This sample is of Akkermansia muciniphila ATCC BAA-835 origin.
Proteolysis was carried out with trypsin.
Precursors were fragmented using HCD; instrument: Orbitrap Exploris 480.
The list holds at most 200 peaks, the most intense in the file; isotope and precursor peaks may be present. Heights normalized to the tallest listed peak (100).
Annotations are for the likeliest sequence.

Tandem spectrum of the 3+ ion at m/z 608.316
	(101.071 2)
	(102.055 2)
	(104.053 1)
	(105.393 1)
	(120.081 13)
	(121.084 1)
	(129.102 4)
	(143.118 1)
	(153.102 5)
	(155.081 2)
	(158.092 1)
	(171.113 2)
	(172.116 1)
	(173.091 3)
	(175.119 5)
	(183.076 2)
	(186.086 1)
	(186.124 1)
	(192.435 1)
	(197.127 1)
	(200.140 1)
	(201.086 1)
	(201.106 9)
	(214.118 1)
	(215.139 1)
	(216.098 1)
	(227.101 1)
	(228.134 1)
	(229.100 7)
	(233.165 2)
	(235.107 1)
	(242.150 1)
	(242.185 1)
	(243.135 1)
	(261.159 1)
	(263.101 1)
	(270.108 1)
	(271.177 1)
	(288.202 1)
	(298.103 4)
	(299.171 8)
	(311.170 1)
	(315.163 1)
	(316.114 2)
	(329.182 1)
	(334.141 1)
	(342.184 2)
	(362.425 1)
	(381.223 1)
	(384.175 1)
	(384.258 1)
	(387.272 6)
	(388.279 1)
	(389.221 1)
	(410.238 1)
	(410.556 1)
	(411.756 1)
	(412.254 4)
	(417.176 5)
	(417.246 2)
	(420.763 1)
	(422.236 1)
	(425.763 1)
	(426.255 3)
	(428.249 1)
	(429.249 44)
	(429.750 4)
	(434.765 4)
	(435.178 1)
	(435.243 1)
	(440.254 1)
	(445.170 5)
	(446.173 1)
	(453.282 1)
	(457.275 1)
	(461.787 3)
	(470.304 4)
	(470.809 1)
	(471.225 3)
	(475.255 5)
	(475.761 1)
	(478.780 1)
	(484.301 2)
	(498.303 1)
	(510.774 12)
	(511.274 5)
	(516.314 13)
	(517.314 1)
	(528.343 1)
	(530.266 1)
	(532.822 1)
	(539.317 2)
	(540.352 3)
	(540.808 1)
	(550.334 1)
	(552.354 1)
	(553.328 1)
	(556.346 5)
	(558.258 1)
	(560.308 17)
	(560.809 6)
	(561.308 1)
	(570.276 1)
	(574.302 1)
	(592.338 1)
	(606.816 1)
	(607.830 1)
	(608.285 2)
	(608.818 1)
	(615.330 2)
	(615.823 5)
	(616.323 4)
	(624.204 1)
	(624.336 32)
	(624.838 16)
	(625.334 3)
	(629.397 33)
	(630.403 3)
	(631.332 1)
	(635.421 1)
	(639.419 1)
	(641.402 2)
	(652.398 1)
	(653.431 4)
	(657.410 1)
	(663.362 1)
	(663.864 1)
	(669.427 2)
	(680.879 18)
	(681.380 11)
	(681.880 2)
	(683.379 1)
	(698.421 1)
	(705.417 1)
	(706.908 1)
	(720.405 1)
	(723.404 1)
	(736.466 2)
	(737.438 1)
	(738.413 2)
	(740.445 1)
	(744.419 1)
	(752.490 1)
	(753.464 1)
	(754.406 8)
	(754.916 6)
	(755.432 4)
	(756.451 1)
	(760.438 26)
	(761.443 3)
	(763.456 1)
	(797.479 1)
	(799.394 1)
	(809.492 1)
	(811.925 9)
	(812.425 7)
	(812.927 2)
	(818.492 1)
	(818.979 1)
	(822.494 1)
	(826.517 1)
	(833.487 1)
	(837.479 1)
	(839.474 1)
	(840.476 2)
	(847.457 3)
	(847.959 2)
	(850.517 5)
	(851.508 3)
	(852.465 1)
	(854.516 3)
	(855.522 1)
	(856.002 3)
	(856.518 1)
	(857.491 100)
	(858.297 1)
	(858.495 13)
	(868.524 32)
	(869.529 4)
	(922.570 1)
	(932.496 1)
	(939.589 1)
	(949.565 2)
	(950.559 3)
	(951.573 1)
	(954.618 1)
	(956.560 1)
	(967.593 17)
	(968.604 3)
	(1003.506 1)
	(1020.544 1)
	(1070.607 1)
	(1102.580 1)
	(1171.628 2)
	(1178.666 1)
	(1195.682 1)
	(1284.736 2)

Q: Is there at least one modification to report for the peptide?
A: None.

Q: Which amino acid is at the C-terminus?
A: That is arginine (R).

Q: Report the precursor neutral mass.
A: 1821.926 Da, from (m/z − 1.00728) × 3.

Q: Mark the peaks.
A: y1 175.12; y6^2+ 381.22; y8^2+ 475.26; y9 1020.54; y9^2+ 510.77; y10^2+ 560.31; y11^2+ 624.34; y12^2+ 680.88; y13^2+ 754.41; y14^2+ 811.93; b2 201.09; b3 316.11; y1-17 158.09; y5-17 631.33; y6-17 744.42; y9-17 1003.51; y10-17 1102.58; y11-17^2+ 615.82; b2-18 183.08; b3-18 298.10; b4-18 445.17; b5-18 558.26; a1 102.06; a2 173.09; internal VAG 228.13; internal ADF 334.14; internal FLQ 389.22; Imm-Q 101.07; Imm-M 104.05; Imm-F 120.08; Imm-F 13C 121.08; b4-18 13C 446.17; y8^2+ 13C 475.76; y9^2+ 13C 511.27; y10^2+ 13C 560.81; y10^2+ 13C2 561.31; y11-17^2+ 13C 616.32; y11^2+ 13C 624.84; y11^2+ 13C2 625.33; y12^2+ 13C 681.38; y12^2+ 13C2 681.88; y14^2+ 13C 812.43; y14^2+ 13C2 812.93

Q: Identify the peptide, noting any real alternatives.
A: EADFLQVAGMLGRPYR (near certain, 99%)
Probable second peptide in the scan: IGQLKLTNVPMLEVLR (3+, m/z 608.70): b2 171.11; y2 288.20; b3 299.17; y3 387.27; b4 412.25; y4 516.31; b5 540.35; y5 629.40; b6 653.43; y6 760.44; y7 857.49; b8 868.52; y8 956.56; b9 967.59; y9 1070.61; b11 1195.68; y11 1284.74